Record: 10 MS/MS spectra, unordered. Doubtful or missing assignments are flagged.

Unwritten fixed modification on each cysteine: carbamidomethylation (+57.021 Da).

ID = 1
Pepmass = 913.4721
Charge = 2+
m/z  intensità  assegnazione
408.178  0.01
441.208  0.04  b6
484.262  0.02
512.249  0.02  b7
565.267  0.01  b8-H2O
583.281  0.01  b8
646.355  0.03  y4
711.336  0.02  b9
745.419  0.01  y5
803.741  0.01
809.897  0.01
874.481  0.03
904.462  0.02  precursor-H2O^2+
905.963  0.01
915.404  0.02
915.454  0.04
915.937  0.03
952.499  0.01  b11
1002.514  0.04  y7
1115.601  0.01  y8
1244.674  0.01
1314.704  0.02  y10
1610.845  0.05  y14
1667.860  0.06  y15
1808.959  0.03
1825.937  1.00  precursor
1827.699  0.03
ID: ASGPGAAAQIQEVK[+86.0368]EQR 0.90
Order not fixed by the main ion series: A1-S2, P4-A6, K14-R17

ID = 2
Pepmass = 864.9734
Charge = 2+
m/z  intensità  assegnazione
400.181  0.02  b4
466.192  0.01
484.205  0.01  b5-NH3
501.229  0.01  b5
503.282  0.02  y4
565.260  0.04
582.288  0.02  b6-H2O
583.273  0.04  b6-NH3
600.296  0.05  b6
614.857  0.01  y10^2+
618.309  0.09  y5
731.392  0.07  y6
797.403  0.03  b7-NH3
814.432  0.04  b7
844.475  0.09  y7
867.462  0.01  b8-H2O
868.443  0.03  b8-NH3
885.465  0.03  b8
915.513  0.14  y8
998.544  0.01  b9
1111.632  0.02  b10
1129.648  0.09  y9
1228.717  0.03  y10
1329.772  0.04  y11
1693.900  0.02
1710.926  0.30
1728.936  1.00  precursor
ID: QAAETVK[+86.0368]ALIDQEVK 0.90
Order not fixed by the main ion series: Q1-E4, Q12-K15

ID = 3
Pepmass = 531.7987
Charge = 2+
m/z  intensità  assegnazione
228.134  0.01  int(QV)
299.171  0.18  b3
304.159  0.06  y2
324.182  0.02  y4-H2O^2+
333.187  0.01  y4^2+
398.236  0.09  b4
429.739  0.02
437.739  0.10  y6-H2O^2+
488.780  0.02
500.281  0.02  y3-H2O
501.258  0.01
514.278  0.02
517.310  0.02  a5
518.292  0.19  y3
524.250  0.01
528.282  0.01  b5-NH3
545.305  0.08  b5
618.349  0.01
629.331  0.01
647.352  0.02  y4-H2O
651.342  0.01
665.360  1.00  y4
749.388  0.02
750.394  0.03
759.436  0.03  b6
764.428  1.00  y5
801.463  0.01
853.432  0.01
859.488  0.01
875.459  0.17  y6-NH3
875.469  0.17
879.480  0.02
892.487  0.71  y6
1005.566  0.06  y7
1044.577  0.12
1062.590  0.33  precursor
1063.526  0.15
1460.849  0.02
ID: GLQVFK[+86.0368]ER 0.90
Order not fixed by the main ion series: E7-R8

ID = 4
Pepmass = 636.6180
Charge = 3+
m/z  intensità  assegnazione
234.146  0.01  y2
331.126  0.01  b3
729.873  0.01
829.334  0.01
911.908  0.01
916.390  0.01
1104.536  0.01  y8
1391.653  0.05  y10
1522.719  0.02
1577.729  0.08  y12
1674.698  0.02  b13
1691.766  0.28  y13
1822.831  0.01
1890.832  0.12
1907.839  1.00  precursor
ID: SENGETWK[+86.0368]EHQFDSK 0.35; anything else 0.65

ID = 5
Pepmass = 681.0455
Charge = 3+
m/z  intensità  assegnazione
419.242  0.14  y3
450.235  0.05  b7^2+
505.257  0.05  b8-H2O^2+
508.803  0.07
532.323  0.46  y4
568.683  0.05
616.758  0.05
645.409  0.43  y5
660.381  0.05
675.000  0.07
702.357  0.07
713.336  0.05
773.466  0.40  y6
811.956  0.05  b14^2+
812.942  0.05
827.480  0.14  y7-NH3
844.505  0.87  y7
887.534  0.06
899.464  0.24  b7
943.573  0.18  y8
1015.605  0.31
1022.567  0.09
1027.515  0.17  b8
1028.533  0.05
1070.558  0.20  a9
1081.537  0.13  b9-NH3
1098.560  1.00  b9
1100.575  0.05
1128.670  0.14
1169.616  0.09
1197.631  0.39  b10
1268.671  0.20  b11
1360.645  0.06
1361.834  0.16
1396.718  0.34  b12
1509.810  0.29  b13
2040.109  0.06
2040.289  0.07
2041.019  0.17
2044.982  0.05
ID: VDHYLGK[+86.0368]QAVAQILPFR 0.90
Order not fixed by the main ion series: V1-K7, P15-R17

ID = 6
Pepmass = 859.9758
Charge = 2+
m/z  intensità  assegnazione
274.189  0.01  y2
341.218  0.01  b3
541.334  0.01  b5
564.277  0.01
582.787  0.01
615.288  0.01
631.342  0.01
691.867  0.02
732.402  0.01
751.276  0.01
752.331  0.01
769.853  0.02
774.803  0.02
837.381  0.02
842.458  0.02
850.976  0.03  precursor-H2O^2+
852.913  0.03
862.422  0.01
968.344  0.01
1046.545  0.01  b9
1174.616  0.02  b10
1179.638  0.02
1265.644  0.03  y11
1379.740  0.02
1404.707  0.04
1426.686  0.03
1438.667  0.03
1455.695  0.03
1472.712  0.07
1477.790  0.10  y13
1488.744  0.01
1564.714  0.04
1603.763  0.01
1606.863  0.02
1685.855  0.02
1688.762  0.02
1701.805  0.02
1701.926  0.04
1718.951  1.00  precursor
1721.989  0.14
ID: IQVLSM[+15.9949]TGK[+72.0211]QTGLVR 0.35; anything else 0.65

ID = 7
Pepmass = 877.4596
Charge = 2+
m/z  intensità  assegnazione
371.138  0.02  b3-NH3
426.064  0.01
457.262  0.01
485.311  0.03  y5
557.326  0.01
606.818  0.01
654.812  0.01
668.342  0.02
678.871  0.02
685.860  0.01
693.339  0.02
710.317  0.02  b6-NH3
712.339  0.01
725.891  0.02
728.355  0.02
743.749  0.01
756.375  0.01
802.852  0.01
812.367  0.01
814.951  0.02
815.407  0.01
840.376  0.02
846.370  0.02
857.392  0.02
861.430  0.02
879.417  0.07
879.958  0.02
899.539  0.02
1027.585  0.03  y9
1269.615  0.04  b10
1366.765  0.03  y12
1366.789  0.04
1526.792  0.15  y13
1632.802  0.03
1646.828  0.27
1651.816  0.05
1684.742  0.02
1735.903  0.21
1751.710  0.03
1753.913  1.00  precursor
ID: QVCPELEK[+86.0368]AQPGALK 0.35; anything else 0.65

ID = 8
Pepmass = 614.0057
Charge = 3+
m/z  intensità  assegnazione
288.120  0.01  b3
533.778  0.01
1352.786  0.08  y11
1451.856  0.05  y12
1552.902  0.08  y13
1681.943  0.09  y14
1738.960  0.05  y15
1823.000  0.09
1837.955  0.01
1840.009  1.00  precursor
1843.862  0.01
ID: TGETVK[+86.0368]VEHVVSVLEK 0.35; anything else 0.65

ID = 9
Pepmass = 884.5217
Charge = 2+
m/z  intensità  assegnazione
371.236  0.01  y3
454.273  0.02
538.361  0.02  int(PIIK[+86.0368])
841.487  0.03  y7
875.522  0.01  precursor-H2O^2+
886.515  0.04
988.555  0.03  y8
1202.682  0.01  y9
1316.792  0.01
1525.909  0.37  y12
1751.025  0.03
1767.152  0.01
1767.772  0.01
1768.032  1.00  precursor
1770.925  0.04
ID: EIPIIK[+86.0368]FDLNKPVR 0.40; anything else 0.60

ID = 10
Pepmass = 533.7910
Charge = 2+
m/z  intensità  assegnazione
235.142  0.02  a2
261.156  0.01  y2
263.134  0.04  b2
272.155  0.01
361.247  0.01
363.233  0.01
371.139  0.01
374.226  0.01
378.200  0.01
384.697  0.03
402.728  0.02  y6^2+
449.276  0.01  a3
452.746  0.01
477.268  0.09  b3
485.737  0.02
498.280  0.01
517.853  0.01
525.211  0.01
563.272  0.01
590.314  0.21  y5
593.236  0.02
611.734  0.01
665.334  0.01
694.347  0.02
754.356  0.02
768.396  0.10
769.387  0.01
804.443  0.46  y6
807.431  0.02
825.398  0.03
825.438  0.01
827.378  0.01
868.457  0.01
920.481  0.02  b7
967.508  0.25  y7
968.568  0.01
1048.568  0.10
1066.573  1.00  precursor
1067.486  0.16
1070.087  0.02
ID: VYK[+86.0368]SELNK 0.90
Order not fixed by the main ion series: S4-L6

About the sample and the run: Taxon: Mus musculus. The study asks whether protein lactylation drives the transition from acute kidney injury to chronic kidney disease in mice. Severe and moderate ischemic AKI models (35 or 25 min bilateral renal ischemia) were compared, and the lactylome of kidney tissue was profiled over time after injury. Enzyme used for proteolysis: trypsin. The spectra were recorded on timsTOF Pro. Fragment m/z values are singly charged equivalents where a charge could be assigned, and as recorded otherwise.